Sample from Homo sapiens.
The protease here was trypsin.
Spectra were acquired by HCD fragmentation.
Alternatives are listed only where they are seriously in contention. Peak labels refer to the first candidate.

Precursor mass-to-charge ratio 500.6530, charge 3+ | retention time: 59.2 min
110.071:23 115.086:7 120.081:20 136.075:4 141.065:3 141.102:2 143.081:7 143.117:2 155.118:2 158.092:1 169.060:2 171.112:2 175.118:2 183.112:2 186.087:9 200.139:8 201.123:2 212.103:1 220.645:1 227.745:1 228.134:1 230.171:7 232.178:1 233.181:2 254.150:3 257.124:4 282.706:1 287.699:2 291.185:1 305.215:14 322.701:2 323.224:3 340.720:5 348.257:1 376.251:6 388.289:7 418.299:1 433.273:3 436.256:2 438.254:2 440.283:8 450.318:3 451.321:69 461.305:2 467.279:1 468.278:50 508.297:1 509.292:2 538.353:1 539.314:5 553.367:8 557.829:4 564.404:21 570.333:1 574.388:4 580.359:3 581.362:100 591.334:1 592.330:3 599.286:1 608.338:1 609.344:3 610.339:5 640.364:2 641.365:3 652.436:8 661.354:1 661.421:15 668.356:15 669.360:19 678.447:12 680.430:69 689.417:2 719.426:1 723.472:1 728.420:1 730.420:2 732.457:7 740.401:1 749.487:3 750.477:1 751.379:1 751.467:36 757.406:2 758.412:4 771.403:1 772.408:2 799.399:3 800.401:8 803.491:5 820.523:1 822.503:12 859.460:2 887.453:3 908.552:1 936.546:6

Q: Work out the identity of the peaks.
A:
451.321: y1 +K(tmtpro)
564.404: y2 +L
282.706: y2++
678.447: y3 +N
749.487: y4 +A
820.523: y5 +A
468.278: b1 +(tmtpro)-Y
581.362: b2 +L
680.430: b3 +V
751.467: b4 +A
822.503: b5 +A
936.546: b6 +N
661.421: y3-NH3
732.457: y4-NH3
803.491: y5-NH3
440.283: a1
553.367: a2
652.436: a3
723.472: a4
908.552: a6
750.477: parent++
115.086: internal-AA-CO
143.081: internal-AA
143.117: internal-VA-CO
158.092: internal-AN-CO
171.112: internal-VA
186.087: internal-AN
200.139: internal-NL-CO
228.134: internal-NL
257.124: internal-AAN
136.075: imm. Y
305.215: tag ion

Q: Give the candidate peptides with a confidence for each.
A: (tmtpro)-YLVAANLK(tmtpro)
Chance of being right: 99%

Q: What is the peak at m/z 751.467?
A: m/z 751.467 is due to b4, that is, the first 4 residues (YLVA), charge 1+.

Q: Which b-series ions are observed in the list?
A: b1, b2, b3, b4, b5 and b6.